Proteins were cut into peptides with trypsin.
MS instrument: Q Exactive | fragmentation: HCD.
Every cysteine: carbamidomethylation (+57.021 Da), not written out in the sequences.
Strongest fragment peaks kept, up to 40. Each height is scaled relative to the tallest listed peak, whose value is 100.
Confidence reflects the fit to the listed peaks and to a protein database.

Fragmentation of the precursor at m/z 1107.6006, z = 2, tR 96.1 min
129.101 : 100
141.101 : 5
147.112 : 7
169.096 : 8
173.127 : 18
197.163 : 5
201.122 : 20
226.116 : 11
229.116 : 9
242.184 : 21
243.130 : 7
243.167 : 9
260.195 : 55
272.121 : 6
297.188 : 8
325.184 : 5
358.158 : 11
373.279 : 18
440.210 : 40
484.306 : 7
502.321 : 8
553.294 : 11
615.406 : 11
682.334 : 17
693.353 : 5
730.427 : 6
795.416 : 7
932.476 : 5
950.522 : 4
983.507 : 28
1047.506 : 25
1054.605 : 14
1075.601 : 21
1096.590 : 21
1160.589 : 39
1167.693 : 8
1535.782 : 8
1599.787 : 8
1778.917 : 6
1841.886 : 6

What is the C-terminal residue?
L/I = leucine or isoleucine.

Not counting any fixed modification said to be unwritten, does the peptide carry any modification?
Yes, oxidation on M6.

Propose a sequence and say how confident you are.
  TVDSLM(ox)RLDLPAGVDIEIKL	near certain

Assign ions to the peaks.
141.101	PA-28 internal
169.096	PA internal
173.127	a2
201.122	b2
226.116	PAG internal
229.116	LD internal
242.184	y2-18
243.130	IE internal
243.167	y2-17
260.195	y2
272.121	GVD internal
325.184	PAGV internal
358.158	DIE internal
373.279	y3
440.210	PAGVD internal
484.306	y4-18
502.321	y4
553.294	PAGVDI internal
615.406	y5
693.353	b13^2
730.427	y6
932.476	b8
983.507	b9-64
1047.506	b9
1054.605	y10
1075.601	precursor-64^2
1096.590	b10-64
1160.589	b10
1167.693	y11
1599.787	b15

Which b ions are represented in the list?
b2, b8, b9, b10, b13 and b15.